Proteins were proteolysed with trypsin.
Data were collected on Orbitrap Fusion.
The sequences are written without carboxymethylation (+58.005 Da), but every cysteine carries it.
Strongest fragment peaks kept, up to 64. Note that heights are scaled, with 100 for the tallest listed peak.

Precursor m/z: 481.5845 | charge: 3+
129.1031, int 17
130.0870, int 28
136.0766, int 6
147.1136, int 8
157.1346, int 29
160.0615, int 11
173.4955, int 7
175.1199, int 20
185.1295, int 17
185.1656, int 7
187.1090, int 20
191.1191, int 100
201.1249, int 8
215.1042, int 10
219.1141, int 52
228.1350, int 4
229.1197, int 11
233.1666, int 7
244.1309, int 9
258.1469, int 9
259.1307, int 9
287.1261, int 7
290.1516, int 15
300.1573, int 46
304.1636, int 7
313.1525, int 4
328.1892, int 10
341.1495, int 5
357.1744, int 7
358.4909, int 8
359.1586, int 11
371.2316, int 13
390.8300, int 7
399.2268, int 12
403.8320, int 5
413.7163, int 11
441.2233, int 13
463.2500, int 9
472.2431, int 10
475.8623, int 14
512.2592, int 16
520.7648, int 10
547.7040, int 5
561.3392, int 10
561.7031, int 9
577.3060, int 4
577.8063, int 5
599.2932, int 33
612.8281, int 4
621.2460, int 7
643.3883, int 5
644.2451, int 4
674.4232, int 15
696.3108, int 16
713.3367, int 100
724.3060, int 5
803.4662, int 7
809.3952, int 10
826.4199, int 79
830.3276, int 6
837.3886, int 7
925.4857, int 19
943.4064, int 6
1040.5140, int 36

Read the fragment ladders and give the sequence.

With m/z 481.5845 and charge 3+, the precursor has a neutral mass of 1441.732 Da.

y series | from C-terminus | start H2O + H+ (19.018):
y1 175.1199: +156.1021 = R
y2 304.1636: +129.0437 = E
y3 441.2233: +137.0597 = H
y4 512.2592: +71.0359 = A
y5 599.2932: +87.0340 = S
y6 713.3367: +114.0435 = N
y7 826.4199: +113.0832 = L/I
y8 925.4857: +99.0658 = V
y9 1040.5140: +115.0283 = D
Remaining mass between the last y ion and MH+: 402.22 = a gap that this step does not resolve

The b ions, taken from the N-terminus, build up from a proton (1.007):
b2 219.1141: +218.1068 = a gap consistent with A + F
b3 290.1516: +71.0375 = A

Joining the ladders at b 290.1516 and y 1040.5140: 113.08 = L/I

Result: <gap 218.1068>ALDVLNSAHER, incomplete where a mass is shown. L = Leu or Ile.

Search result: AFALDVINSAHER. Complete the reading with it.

Gap 218.1068 -> AF (218.106)
Calculated mass 1441.731 Da; observed 1441.732 Da.

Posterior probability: 99%
Peaks accounted for: 191.1191 (a2+) | 713.3367 (y6+) | 826.4199 (y7+) | 219.1141 (b2+) | 300.1573 (int. ALD) | 1040.5140 (y9+) | 599.2932 (y5+) | 157.1346 (int. AL-CO) | 187.1090 (int. DV-CO) | 175.1199 (y1+) | 925.4857 (y8+) | 185.1295 (int. AL) | 696.3108 (y6-NH3+) | 512.2592 (y4+) | 290.1516 (b3+) | 441.2233 (y3+) | 399.2268 (int. ALDV) | 413.7163 (y7++) | 229.1197 (int. LD) | 520.7648 (y9++) | 215.1042 (int. DV) | 328.1892 (int. LDV) | 809.3952 (y7-NH3+) | 463.2500 (y8++) | 201.1249 (int. LD-CO) | 304.1636 (y2+) | 357.1744 (y6++) | 577.8063 (y10++ iso1) | 577.3060 (y10++) | 228.1350 (int. IN) | 612.8281 (y11++)